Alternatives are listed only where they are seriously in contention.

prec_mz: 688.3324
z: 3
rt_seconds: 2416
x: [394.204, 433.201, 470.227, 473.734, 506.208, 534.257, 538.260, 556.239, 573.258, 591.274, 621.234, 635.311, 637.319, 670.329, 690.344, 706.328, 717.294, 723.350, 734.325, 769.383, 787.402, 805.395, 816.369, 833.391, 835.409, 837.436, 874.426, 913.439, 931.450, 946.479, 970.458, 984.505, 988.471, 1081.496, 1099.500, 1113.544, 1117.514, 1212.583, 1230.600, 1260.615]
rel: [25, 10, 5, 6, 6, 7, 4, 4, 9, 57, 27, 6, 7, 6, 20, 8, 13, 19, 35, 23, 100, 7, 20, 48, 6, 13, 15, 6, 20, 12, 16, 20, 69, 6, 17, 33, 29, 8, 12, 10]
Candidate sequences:
  MNM(+15.99)LDLVLEGGSPVGTDNGK, 0.55
  M(+15.99)NMLDLVLEGGSPVGTDNGK, 0.45
Too few site-determining ions to place the modification firmly.
Fragment matches for the first candidate: 433.201 (y4), 534.257 (y5), 591.274 (y6), 690.344 (y7), 787.402 (y8), 394.204 (y8(2+)), 874.426 (y9), 931.450 (y10), 988.471 (y11), 1117.514 (y12), 1230.600 (y13), 506.208 (b4), 621.234 (b5), 734.325 (b6), 833.391 (b7), 946.479 (b8), 573.258 (y6-H2O), 769.383 (y8-H2O), 913.439 (y10-H2O), 970.458 (y11-H2O), 1099.500 (y12-H2O), 1212.583 (y13-H2O), 670.329 (b6-CH4SO), 717.294 (b6-NH3), 816.369 (b7-NH3), 706.328 (a6), 805.395 (a7), 470.227 (internal PVGTD)

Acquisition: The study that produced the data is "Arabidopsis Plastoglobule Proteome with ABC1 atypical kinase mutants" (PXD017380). Source species: Arabidopsis thaliana. Sample conditions: strain: Col-0; time: 2.5 weeks growth; medium: soil, 16 hour photoperiod. Proteins were proteolysed with trypsin. Acquisition instrument: Q Exactive.